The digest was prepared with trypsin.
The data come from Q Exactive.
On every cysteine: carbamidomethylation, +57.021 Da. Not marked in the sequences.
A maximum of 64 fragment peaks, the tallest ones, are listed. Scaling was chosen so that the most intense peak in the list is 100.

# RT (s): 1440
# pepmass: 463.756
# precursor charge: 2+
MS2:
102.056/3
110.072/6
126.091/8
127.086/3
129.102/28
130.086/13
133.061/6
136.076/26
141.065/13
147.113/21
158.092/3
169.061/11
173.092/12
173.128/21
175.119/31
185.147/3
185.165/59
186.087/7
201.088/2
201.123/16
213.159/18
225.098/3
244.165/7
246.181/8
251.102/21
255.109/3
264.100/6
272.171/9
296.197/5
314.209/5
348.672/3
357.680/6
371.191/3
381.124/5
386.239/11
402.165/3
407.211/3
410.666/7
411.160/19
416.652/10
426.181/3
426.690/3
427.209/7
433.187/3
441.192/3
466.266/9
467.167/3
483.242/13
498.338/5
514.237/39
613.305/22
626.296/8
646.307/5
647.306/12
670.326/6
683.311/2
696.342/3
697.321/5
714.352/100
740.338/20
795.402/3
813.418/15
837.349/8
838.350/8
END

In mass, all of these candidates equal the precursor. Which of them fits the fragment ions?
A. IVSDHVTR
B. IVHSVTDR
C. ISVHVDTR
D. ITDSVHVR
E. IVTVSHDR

Candidate E. Totals of matched b and y ions: 6 for A, 6 for B, 4 for C, 3 for D and 10 for E.

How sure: 99%
Interpreted peaks:
  110.072 imm. H
  158.092 y1-NH3
  173.128 internal-VT-CO
  175.119 y1
  185.165 a2
  201.123 internal-VT
  213.159 b2
  225.098 internal-SH
  296.197 b3-H2O
  314.209 b3
  348.672 y6-H2O++
  357.680 y6++
  407.211 y7++
  427.209 y3
  514.237 y4
  613.305 y5
  696.342 y6-H2O
  697.321 y6-NH3
  714.352 y6
  813.418 y7